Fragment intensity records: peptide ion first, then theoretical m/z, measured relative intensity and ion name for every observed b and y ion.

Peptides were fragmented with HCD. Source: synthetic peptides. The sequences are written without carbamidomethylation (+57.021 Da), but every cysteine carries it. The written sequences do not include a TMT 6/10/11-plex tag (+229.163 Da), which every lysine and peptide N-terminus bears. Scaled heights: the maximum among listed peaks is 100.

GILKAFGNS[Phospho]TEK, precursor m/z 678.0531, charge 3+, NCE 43
287.192 55 b(1)
376.276 100 y(1)
400.276 82 b(2)
435.812 49 b(4)²⁺
471.331 40 b(5)²⁺
505.318 27 y(2)
513.360 43 b(3)
544.865 36 b(6)²⁺
573.376 20 b(7)²⁺
606.366 36 y(3)
630.397 39 b(8)²⁺
870.618 9 b(4)
941.655 8 b(5)

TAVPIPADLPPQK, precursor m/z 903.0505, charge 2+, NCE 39
331.218 22 b(1)
376.276 14 y(1)
402.255 80 b(2)
501.323 85 b(3)
504.334 7 y(2)
598.376 7 b(4)
601.387 22 y(3)
698.440 100 y(4)
711.460 23 b(5)
811.524 20 y(5)
926.551 3 y(6)
994.577 12 b(8)
997.588 1 y(7)
1094.641 17 y(8)
1107.661 4 b(9)
1207.725 1 y(9)
1304.778 9 y(10)

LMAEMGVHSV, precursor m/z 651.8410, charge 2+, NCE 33
205.118 5 y(2)
342.177 55 y(3)
343.254 10 b(1)
441.246 2 y(4)
474.295 7 b(2)
498.267 3 y(5)
545.332 8 b(3)
549.786 67 b(8)²⁺
593.302 42 b(9)²⁺
629.308 4 y(6)
674.374 28 b(4)
805.415 13 b(5)
829.387 1 y(8)
862.436 86 b(6)
961.505 100 b(7)

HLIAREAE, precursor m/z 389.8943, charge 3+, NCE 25
148.060 10 y(1)
184.118 12 b(1)²⁺
219.098 1 y(2)
240.660 12 b(2)²⁺
297.202 4 b(3)²⁺
332.721 1 b(4)²⁺
344.685 5 y(6)²⁺
367.229 92 b(1)
401.227 3 y(7)²⁺
410.771 3 b(5)²⁺
475.293 10 b(6)²⁺
480.313 58 b(2)
504.241 7 y(4)
510.811 18 b(7)²⁺
575.278 100 y(5)
593.397 1 b(3)
688.362 40 y(6)
801.446 4 y(7)

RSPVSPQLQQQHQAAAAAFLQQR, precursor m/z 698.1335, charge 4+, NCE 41
175.119 44 y(1)
193.639 7 b(1)²⁺
237.155 4 b(2)²⁺
303.178 10 y(2)
335.216 4 b(4)²⁺
378.732 20 b(5)²⁺
386.271 9 b(1)
427.258 7 b(6)²⁺
431.236 13 y(3)
491.288 100 b(7)²⁺
539.300 17 b(12)³⁺
544.320 13 y(4)
547.830 56 b(8)²⁺
581.987 13 b(13)³⁺
605.666 9 b(14)³⁺
611.859 74 b(9)²⁺
629.345 4 b(15)³⁺
669.424 13 b(4)
675.888 49 b(10)²⁺
691.389 17 y(5)
739.917 40 b(11)²⁺
756.457 13 b(5)
762.426 23 y(6)
808.447 6 b(12)²⁺
833.463 24 y(7)
872.476 6 b(13)²⁺
904.500 31 y(8)
907.995 3 b(14)²⁺
943.513 3 b(15)²⁺
975.537 39 y(9)
981.568 14 b(7)
1046.574 47 y(10)
1094.652 6 b(8)
1174.633 17 y(11)
1222.711 9 b(9)
1311.692 6 y(12)
1350.769 4 b(10)

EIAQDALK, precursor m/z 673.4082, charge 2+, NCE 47
359.213 100 b(1)
376.276 58 y(1)
472.297 37 b(2)
489.360 18 y(2)
543.334 26 b(3)
560.397 30 y(3)
671.393 10 b(4)
675.424 11 y(4)
786.419 41 b(5)
803.482 6 y(5)
857.457 13 b(6)
874.520 7 y(6)
970.541 4 b(7)
987.604 3 y(7)

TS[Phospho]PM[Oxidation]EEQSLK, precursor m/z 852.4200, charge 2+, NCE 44
331.218 45 b(1)
376.276 100 y(1)
417.250 3 y(5)²⁺
489.360 35 y(2)
498.216 7 b(2)
576.392 42 y(3)
704.450 22 y(4)
833.493 16 y(5)
962.536 9 y(6)

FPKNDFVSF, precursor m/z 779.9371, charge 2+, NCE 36
166.086 2 y(1)
253.118 3 y(2)
377.239 20 b(1)
473.300 3 b(4)²⁺
474.291 1 b(2)
530.813 100 b(5)²⁺
604.347 29 b(6)²⁺
653.882 15 b(7)²⁺
697.398 6 b(8)²⁺
1060.619 3 b(5)
1085.583 1 y(7)
1182.636 16 y(8)
1207.688 1 b(6)

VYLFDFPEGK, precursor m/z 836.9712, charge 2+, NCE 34
329.239 62 b(1)
376.276 21 y(1)
433.297 41 y(2)
492.302 47 b(2)
562.340 7 y(3)
605.386 44 b(3)
659.393 78 y(4)
752.454 28 b(4)
806.461 91 y(5)
867.481 100 b(5)
921.488 21 y(6)
1014.550 31 b(6)
1068.556 27 y(7)
1181.640 10 y(8)
1240.645 8 b(8)
1344.704 30 y(9)

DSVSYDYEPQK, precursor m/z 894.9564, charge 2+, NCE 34
345.197 37 b(1)
376.276 38 y(1)
432.229 31 b(2)
531.298 29 b(3)
601.387 100 y(3)
618.330 27 b(4)
730.430 10 y(4)
781.393 11 b(5)
893.493 25 y(5)
896.420 66 b(6)
1008.520 8 y(6)
1059.483 15 b(7)
1171.583 9 y(7)
1188.526 44 b(8)
1258.615 7 y(8)
1357.684 6 y(9)
1444.716 5 y(10)